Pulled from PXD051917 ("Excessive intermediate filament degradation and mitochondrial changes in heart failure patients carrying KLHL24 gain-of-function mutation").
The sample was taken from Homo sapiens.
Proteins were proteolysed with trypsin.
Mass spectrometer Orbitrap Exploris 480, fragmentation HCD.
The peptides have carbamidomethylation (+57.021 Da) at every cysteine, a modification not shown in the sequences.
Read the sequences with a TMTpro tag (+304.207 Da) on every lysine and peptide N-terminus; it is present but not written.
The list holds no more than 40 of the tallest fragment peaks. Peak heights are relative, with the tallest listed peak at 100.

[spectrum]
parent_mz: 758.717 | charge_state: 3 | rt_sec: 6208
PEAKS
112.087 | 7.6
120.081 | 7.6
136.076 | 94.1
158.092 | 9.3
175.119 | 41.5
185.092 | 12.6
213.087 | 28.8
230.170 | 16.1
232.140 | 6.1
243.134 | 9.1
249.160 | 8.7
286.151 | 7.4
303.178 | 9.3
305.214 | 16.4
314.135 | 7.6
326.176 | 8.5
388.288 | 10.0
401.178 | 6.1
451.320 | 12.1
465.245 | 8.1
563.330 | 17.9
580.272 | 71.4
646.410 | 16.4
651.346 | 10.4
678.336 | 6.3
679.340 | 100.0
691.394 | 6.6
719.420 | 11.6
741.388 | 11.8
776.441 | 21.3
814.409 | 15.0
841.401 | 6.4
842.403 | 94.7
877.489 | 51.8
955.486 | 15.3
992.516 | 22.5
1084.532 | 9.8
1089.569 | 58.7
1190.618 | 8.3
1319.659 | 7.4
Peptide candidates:
- CDVYIETPDTGGVFIAGR (confidence 99%)
Modifications: only the fixed ones
Calculated monoisotopic mass: 2273.1323 Da
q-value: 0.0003
Taxon: Homo sapiens
Measured neutral mass: 2273.129 Da
Residues the ladder does not order: G12-V13, F14-I15
Fragment matches: {"112.09": "immonium R-NH3", "120.08": "immonium F", "136.08": "immonium Y", "158.09": "y1-NH3", "175.12": "y1", "185.09": "int. PD-CO", "213.09": "int. PD", "232.14": "y2", "243.13": "int. IE", "286.15": "y3-NH3", "303.18": "y3", "305.21": "intact tag", "314.14": "int. TPD", "465.25": "b1", "563.33": "y5", "580.27": "b2", "651.35": "a3", "679.34": "b3", "719.42": "y7", "776.44": "y8", "814.41": "a4", "842.40": "b4", "877.49": "y9", "955.49": "b5", "992.52": "y10", "1084.53": "b6", "1089.57": "y11", "1190.62": "y12", "1319.66": "y13"}